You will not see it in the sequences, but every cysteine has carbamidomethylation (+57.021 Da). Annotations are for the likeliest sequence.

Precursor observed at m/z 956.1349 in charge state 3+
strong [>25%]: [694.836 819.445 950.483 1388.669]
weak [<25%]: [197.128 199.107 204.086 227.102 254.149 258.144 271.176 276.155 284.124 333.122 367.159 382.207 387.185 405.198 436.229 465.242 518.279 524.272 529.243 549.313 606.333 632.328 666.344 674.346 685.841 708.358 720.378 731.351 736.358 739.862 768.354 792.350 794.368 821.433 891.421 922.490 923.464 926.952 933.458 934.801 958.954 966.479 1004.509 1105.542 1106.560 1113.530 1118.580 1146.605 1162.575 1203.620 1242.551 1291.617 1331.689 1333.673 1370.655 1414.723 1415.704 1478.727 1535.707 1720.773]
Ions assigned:
  197.128 int(PV)
  199.107 int(PE-CO)
  227.102 int(PE)
  254.149 int(PVG)
  258.144 y_2-H2O
  271.176 a_3
  276.155 y_2
  284.124 int(PEG)
  333.122 int(GQM[Oxidation])
  382.207 int(PVGQ)
  387.185 y_3-H2O
  405.198 y_3
  436.229 b_4
  518.279 y_4
  524.272 b_10++
  529.243 int(PVGQM[Oxidation])
  549.313 b_5
  606.333 b_6
  632.328 y_5
  666.344 b_13++
  685.841 y_12-H2O++
  694.836 y_12++
  720.378 b_7
  731.351 b_14-NH3++
  736.358 y_13-CH4SO++
  739.862 b_14++
  768.354 y_13++
  792.350 y_6
  819.445 b_8
  891.421 y_7
  922.490 a_9
  926.952 y_17-CH4SO++
  933.458 b_9-NH3
  934.801 precursor-CH4SO+++
  950.483 b_9
  958.954 y_17++
  1004.509 y_8
  1105.542 y_9
  1146.605 b_11
  1162.575 y_10
  1203.620 b_12
  1291.617 y_11
  1331.689 b_13
  1370.655 y_12-H2O
  1388.669 y_12
  1414.723 b_14-CH4SO
  1478.727 b_14
  1535.707 y_13
  1720.773 y_15
Peptide: ANLHIGNVMPVGQM[Oxidation]PEGTIVCNLEEK
Estimated confidence: very strong
Molecular formula: C121H200N34O40S3; Theoretical neutral mass: 2865.3823 Da; Precursor mass error: +0.2 ppm; Matched intensity: 90%; Backbone bonds with an ion: 21 of 25; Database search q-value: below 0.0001; Measured neutral mass: 2865.383 Da; Order not shown by the fragments: A1-H4, E25-K26

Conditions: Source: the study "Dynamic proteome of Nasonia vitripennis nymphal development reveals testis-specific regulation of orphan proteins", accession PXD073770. The biological material was derived from Nasonia vitripennis. The protein sample was treated with trypsin for digestion. What were the spectra measured on? Q Exactive HF.